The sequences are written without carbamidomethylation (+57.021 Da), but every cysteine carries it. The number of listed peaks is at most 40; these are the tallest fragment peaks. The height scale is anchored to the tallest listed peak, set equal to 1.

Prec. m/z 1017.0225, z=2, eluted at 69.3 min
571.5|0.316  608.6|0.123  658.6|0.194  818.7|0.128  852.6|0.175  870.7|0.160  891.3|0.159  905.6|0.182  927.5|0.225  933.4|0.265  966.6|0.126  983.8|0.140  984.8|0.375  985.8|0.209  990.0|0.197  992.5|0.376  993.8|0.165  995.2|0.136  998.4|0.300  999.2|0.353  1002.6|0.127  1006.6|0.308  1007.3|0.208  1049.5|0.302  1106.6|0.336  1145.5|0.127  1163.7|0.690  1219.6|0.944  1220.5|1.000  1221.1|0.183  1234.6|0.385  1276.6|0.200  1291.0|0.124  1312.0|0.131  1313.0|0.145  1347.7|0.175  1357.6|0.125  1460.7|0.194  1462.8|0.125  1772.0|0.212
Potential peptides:
* SGSIVELLAGGGSSCSPVLSR (prob. 0.99)
PTMs: only the fixed ones; Monoisotopic mass: 2032.0259 Da; Mass error: +2.2 ppm; Explained intensity: 47%; Backbone bonds with an ion: 12 of 20; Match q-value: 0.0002; Source protein: Huntingtin (Htt, P42859); Organism: Mus musculus; Neutral mass: 2032.030 Da
Fragment annotation: y5 571.5; y6 658.6; y7 818.7; b9-H2O 852.6; b9 870.7; y8 905.6; b10 927.5; b11-H2O 966.6; b11 984.8; b11 isotope 985.8; y9 992.5; y10 1049.5; y11 1106.6; y12 1163.7; y13 1234.6; y14 1347.7; y15 1460.7; b16 1462.8; b19 1772.0

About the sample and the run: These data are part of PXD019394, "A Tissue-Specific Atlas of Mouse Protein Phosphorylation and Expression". Sample origin: Mus musculus. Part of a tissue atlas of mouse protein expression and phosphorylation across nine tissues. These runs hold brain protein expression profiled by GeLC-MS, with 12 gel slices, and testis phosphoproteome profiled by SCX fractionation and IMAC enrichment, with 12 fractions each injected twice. Conditions of this sample: run type: fraction series; material: brain; extract: whole proteome, in-gel tryptic digest; fraction: 2. Digest: trypsin. Spectra from LTQ Orbitrap, fragmentation method CID. Fragment m/z values are accurate only to about 0.5.